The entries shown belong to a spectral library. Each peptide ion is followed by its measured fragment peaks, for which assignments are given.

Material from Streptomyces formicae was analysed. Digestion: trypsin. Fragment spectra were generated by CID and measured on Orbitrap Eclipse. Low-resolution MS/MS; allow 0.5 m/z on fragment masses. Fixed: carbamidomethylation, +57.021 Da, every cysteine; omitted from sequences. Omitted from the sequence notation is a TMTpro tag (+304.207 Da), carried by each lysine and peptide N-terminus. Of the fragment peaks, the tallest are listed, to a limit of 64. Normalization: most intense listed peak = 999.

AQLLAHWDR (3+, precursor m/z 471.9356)
175.1   185 <y1>
252.6   52
290.1   81 <y2>
307.2   480 <y4++>
307.6   115
309.1   162
342.8   300 <y5++>
365.7   259 <b4++>
366.2   50
374.7   106
375.3   153
375.7   53
376.3   163 <b1>
376.8   158
377.2   77
393.2   57
397.2   60
398.7   49
399.3   193 <y6++>
399.8   49
401.1   68
415.3   210
422.3   78
423.0   65
432.6   129
433.1   68
436.2   77
449.5   48
451.3   202
454.1   140
455.2   77
455.8   283 <y7++>
456.4   51
457.8   155
462.7   178
463.2   169
466.0   157 <precursor-H2O+++>
466.4   95
476.3   198 <y3>
477.2   67 <y3 M+1>
504.3   564 <b2>
505.3   89 <b2 M+1>
562.8   60 <b7++>
613.3   686 <y4>
614.5   258 <y4 M+1>
616.3   50
617.4   999 <b3>
618.4   196 <b3 M+1>
620.5   741 <b8++>
627.2   91
628.9   118
629.3   67
629.8   143
630.3   177
630.8   64
643.4   54
684.3   959 <y5>
685.3   236 <y5 M+1>
730.4   235 <b4>
731.5   80 <b4 M+1>
797.4   159 <y6>
801.5   376 <b5>
802.5   98 <b5 M+1>
864.3   67
P(correct): 99%